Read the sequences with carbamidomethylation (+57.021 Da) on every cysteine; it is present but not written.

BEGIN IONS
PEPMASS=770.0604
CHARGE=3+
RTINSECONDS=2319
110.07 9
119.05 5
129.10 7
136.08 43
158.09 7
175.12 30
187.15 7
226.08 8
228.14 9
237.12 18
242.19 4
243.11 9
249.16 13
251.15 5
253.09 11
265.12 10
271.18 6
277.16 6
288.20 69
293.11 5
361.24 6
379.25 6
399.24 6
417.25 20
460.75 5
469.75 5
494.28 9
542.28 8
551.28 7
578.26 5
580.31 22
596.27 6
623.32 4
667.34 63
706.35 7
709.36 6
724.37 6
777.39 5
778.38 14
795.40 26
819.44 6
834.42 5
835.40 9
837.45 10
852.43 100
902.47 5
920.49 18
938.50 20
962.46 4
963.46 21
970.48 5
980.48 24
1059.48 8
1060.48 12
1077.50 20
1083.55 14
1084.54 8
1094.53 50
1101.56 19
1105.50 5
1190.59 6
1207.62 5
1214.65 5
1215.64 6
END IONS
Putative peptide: KLHDETLTYLNQGQSYEIR
P(correct): 0.99
Modified residues: none; Chemical formula: C101H158N28O34; Precursor error: +4.3 ppm; Backbone bonds with an ion: 17 of 18; Measured neutral mass: 2307.159 Da; Residues whose order the peaks leave open: K1-L2
Matched peaks:
m/z 110.07: imm. H
m/z 136.08: imm. Y
m/z 158.09: y1-NH3
m/z 175.12: y1
m/z 228.14: int(LN)
m/z 237.12: int(TY-CO)
m/z 242.19: b2
m/z 243.11: int(NQ)
m/z 249.16: int(YL-CO)
m/z 251.15: int(LH)
m/z 253.09: int(HD)
m/z 265.12: int(TY)
m/z 271.18: y2-NH3
m/z 277.16: int(YL)
m/z 288.20: y2
m/z 293.11: int(YE)
m/z 361.24: b3-H2O
m/z 379.25: b3
m/z 399.24: y3-H2O
m/z 417.25: y3
m/z 460.75: b8-H2O^2
m/z 469.75: b8^2
m/z 494.28: b4
m/z 542.28: b9-H2O^2
m/z 551.28: b9^2
m/z 580.31: y4
m/z 623.32: b5
m/z 667.34: y5
m/z 706.35: b6-H2O
m/z 724.37: b6
m/z 777.39: y6-H2O
m/z 778.38: y6-NH3
m/z 795.40: y6
m/z 819.44: b7-H2O
m/z 834.42: y7-H2O
m/z 835.40: y7-NH3
m/z 837.45: b7
m/z 852.43: y7
m/z 920.49: b8-H2O
m/z 938.50: b8
m/z 962.46: y8-H2O
m/z 963.46: y8-NH3
m/z 980.48: y8
m/z 1077.50: y9-NH3
m/z 1083.55: b9-H2O
m/z 1084.54: b9-NH3
m/z 1094.53: y9
m/z 1101.56: b9
m/z 1190.59: y10-NH3
m/z 1207.62: y10
m/z 1214.65: b10
m/z 1215.64: b10 M+1

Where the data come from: Biological source: Homo sapiens. Fragmentation used: HCD.